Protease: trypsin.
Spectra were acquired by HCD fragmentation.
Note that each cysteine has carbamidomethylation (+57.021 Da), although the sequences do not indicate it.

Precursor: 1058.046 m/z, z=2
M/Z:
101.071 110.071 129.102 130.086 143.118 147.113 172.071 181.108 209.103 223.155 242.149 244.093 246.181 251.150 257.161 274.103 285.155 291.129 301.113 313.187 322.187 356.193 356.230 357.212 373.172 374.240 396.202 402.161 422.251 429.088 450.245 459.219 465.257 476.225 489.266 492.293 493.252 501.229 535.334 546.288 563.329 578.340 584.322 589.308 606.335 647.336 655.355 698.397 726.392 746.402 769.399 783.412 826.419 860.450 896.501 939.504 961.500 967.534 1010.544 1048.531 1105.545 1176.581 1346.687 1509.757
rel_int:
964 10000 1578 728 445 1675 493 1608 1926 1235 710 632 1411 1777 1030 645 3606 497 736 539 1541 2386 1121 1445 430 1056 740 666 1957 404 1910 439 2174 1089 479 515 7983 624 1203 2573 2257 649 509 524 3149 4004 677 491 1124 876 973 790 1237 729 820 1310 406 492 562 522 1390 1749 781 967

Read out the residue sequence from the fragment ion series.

The precursor appears at m/z 1058.046 with charge 2+; its neutral mass is 2114.077 Da.

y series, read from the C-terminus, starting from water plus a proton (19.018):
y1 147.113: +128.095 = K
y2 246.181: +99.068 = V
y3 374.240: +128.059 = Q
y4 489.266: +115.026 = D
y5 546.288: +57.022 = G
y6 647.336: +101.048 = T
y7 746.402: +99.066 = V
y8 860.450: +114.048 = N
y9 961.500: +101.050 = T
y10 1048.531: +87.031 = S
y11 1105.545: +57.014 = G
y12 1176.581: +71.036 = A
y14 1346.687: +170.106 = maybe A + V, or G + L/I; order not shown
y15 1509.757: +163.070 = Y
The gap from the last y ion to the whole peptide (MH+) is 605.33, which corresponds to residues not identified by this step

For the b series, read from the N-terminus and start from a proton (1.007):
b2 172.071: +171.064 = maybe G + N; order not shown
b3 285.155: +113.084 = L/I
b4 356.193: +71.038 = A
b5 493.252: +137.059 = H
b6 606.335: +113.083 = L/I
b7 769.399: +163.064 = Y
b8 826.419: +57.020 = G
b9 939.504: +113.085 = L/I
b10 1010.544: +71.040 = A

That gives {171.064}LAHLYGLAGSTNVTGDQVK; these steps do not settle the rest. L stands for leucine or isoleucine, which have the same mass.

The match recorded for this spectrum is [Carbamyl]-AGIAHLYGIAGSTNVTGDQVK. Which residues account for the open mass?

171.064: [Carbamyl]-AG, 171.064 by calculation
Whole peptide: calculated 2114.076 Da, measured 2114.077.

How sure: 0.99
Ions assigned:
147.113	y1
246.181	y2
374.240	y3
489.266	y4
546.288	y5
647.336	y6
746.402	y7
860.450	y8
961.500	y9
1048.531	y10
1105.545	y11
1176.581	y12
1346.687	y14
1509.757	y15
172.071	b2
285.155	b3
356.193	b4
493.252	b5
606.335	b6
769.399	b7
826.419	b8
939.504	b9
1010.544	b10
129.102	y1-H2O
130.086	y1-NH3
356.230	y3-H2O
357.212	y3-NH3
257.161	a3
465.257	a5
578.340	a6
181.108	internal AH-CO
209.103	internal AH
223.155	internal HL-CO
242.149	internal GIA
244.093	internal DQ
251.150	internal HL
274.103	internal TGD
301.113	internal GDQ
322.187	internal IAH
373.172	internal VTGD
402.161	internal TGDQ
101.071	immonium Q
110.071	immonium H